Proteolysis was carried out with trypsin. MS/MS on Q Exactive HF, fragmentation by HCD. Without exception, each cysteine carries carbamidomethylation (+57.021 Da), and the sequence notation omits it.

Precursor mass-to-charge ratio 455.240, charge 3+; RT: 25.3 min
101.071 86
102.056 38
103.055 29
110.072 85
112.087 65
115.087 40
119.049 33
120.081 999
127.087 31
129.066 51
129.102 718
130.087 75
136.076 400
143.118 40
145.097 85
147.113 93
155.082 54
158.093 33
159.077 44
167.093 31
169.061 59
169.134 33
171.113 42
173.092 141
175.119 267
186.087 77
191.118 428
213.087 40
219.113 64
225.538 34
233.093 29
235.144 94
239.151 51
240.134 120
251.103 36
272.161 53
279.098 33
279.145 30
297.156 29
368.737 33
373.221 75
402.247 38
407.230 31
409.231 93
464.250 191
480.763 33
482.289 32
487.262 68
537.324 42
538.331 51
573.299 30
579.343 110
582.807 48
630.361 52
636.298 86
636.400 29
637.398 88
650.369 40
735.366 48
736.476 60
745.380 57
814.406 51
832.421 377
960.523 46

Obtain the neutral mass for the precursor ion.
Result 1362.698 Da; calc: (m/z − 1.00728) × 3.

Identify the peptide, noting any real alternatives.
1. AFGQKPVGN(deam)GPYK	98%

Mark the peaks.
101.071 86 Imm-Q
102.056 38 none
103.055 29 none
110.072 85 none
112.087 65 none
115.087 40 none
119.049 33 none
120.081 999 Imm-F
127.087 31 int. GP-CO
129.066 51 none
129.102 718 y1-H2O
130.087 75 y1-NH3
136.076 400 Imm-Y
143.118 40 none
145.097 85 none
147.113 93 y1
155.082 54 int. GP
158.093 33 int. GQ-CO
159.077 44 none
167.093 31 none
169.061 59 none
169.134 33 none
171.113 42 none
173.092 141 none
175.119 267 none
186.087 77 int. GQ
191.118 428 a2
213.087 40 none
219.113 64 b2
225.538 34 none
233.093 29 none
235.144 94 none
239.151 51 none
240.134 120 none
251.103 36 none
272.161 53 none
279.098 33 none
279.145 30 none
297.156 29 none
368.737 33 none
373.221 75 none
402.247 38 none
407.230 31 y3
409.231 93 none
464.250 191 y4
480.763 33 y9^2+
482.289 32 none
487.262 68 none
537.324 42 none
538.331 51 none
573.299 30 y11^2+
579.343 110 none
582.807 48 none
630.361 52 none
636.298 86 y6
636.400 29 none
637.398 88 none
650.369 40 none
735.366 48 y7
736.476 60 none
745.380 57 none
814.406 51 none
832.421 377 y8
960.523 46 y9